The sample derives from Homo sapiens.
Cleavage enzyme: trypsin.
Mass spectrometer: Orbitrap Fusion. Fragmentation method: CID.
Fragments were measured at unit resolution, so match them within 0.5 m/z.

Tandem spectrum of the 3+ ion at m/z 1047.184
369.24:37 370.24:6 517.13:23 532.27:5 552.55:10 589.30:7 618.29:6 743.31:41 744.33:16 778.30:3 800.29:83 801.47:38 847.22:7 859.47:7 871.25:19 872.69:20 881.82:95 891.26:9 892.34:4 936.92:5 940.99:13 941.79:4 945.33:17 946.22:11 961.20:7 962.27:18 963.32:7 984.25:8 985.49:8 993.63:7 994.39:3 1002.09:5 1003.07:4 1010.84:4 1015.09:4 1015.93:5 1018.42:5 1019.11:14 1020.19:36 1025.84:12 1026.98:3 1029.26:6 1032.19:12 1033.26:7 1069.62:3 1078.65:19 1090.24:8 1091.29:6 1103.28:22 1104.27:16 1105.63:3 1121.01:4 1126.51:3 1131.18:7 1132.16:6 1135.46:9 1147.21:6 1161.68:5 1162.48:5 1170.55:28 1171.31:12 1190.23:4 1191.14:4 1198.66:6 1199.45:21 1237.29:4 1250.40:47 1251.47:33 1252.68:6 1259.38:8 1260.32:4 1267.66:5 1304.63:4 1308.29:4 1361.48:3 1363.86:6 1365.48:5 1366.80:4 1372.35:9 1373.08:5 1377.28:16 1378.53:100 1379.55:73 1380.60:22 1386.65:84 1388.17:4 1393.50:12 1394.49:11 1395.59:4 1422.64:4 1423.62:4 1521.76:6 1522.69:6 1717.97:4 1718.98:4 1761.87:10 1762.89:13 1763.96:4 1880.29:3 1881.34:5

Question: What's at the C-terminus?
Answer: Arginine (R)

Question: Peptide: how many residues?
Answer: Residues: 26.

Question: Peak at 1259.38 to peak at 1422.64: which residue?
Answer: The gap amounts to 163.26; the matching residue is tyrosine (Y) at residue mass 163.06.

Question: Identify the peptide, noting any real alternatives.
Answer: (+229.16)-M(+15.99)LQTQNAAFQPNQYQM(+15.99)LAGPGGYPPR
Est. probability: 0.99
Other contenders: -

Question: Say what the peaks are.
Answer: 369.24 y3, 370.24 y3 isotope, 532.27 y4, 589.30 y5, 618.29 b3, 743.31 y7, 744.33 y7 isotope, 800.29 y8, 801.47 y8 isotope, 847.22 b5, 859.47 b13^2+, 871.25 y9, 881.82 y16^2+, 940.99 b14^2+, 945.33 y17^2+, 961.20 b6, 984.25 y10, 1019.11 y18^2+, 1032.19 b7, 1033.26 b7 isotope, 1078.65 b16^2+, 1090.24 y20^2+, 1103.28 b8, 1104.27 b8 isotope, 1135.46 b17^2+, 1170.55 b18^2+, 1199.45 b19^2+, 1250.40 b9, 1251.47 b9 isotope, 1259.38 y12, 1260.32 y12 isotope, 1304.63 b22^2+, 1361.48 b10-NH3, 1377.28 b23-H2O^2+, 1378.53 b10, 1379.55 b10 isotope, 1386.65 b23^2+, 1422.64 y13, 1423.62 y13 isotope, 1761.87 y16, 1762.89 y16 isotope

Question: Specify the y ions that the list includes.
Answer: y3, y4, y5, y7, y8, y9, y10, y12, y13, y16, y17, y18 and y20.

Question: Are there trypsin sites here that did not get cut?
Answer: None present.

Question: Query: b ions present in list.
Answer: b3, b5, b6, b7, b8, b9, b10, b13, b14, b16, b17, b18, b19, b22 and b23.

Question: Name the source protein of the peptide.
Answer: 5'-3' exoribonuclease 2 (XRN2, Q9H0D6), residues 896 to 921.